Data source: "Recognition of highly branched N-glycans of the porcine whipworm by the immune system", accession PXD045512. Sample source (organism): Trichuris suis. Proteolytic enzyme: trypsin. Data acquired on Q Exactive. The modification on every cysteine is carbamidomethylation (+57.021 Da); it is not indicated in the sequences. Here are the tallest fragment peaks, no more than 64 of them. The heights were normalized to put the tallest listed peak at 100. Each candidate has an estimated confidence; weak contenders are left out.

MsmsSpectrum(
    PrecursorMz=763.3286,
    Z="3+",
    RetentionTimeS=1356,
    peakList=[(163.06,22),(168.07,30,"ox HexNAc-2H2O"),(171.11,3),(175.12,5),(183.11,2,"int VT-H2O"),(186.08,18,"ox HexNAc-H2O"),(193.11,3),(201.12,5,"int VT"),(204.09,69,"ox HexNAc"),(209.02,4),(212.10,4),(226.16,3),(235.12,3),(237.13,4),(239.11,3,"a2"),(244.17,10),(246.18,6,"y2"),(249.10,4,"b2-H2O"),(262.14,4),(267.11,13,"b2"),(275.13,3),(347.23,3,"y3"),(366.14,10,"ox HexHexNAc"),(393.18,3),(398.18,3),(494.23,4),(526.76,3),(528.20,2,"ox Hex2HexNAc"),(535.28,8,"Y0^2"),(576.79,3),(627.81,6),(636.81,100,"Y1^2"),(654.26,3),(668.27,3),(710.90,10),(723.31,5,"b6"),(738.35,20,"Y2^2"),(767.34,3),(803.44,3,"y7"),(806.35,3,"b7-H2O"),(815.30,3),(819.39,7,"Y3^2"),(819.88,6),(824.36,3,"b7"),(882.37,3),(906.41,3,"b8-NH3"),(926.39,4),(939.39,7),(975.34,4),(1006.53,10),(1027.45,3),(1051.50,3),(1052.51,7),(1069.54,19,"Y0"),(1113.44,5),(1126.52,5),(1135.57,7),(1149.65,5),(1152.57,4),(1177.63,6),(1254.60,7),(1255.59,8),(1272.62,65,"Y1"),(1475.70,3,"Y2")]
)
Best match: HEGWN(HexNAc2Hex5)VTVK isolated at M+2 - 90%
Theoretical neutral mass: 2284.9581 Da | Share of listed intensity explained: 66% | Protein: Ig-like domain-containing protein (M513_06933, A0A085M4S4) | Organism: Trichuris suis